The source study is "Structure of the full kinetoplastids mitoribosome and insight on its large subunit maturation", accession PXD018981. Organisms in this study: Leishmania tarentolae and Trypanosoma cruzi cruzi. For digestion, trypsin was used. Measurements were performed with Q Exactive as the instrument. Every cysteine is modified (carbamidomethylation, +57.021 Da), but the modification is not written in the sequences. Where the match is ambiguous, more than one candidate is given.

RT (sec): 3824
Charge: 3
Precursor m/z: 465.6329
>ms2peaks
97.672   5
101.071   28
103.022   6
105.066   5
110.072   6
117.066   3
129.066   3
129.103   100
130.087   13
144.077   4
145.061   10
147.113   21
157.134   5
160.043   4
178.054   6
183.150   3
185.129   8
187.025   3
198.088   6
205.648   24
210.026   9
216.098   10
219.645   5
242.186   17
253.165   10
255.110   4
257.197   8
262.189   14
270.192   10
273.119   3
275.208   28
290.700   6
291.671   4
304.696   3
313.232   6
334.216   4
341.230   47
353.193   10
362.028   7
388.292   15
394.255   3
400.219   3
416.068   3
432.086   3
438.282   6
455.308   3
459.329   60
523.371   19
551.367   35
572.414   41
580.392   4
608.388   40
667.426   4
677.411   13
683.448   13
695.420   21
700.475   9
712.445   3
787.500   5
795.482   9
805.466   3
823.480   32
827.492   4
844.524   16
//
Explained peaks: y1 +K at 147.11, y2 +K at 275.21, y3 +L at 388.29, y4 +A at 459.33, y5 +I at 572.41, y6 +Q at 700.48, y7 +S at 787.50, y7(2+) at 394.26, y8 +G at 844.52, b2 +LR at 270.19, b3 +A at 341.23, b4 +P at 438.28, b4(2+) at 219.65, b5 +I at 551.37, b6 +G at 608.39, b6(2+) at 304.70, b7 +S at 695.42, b8 +Q at 823.48, y1-H2O at 129.10, y1-NH3 at 130.09, y2-H2O at 257.20, y6-NH3 at 683.45, y8-NH3 at 827.49, b2-NH3 at 253.17, b7-H2O at 677.41, b8-H2O at 805.47, a3 at 313.23, a5 at 523.37, a6 at 580.39, a7 at 667.43, a8 at 795.48, internal GS-CO at 117.07, internal GS at 145.06, internal IA-CO at 157.13, internal IA at 185.13, internal SQ-H2O at 198.09, internal SQ at 216.10, internal LK at 242.19, internal GSQ-H2O at 255.11, internal GSQ at 273.12, internal SQIA at 400.22, Imm-Q at 101.07
Putative IDs:
- LRAPIGSQIALKK (99%)
PTMs: none | Chemical formula: C63H115N19O16 | Monoisotopic mass: 1393.8769 Da | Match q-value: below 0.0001 | Taxon: Leishmania tarentolae | Observed mass: 1393.877 Da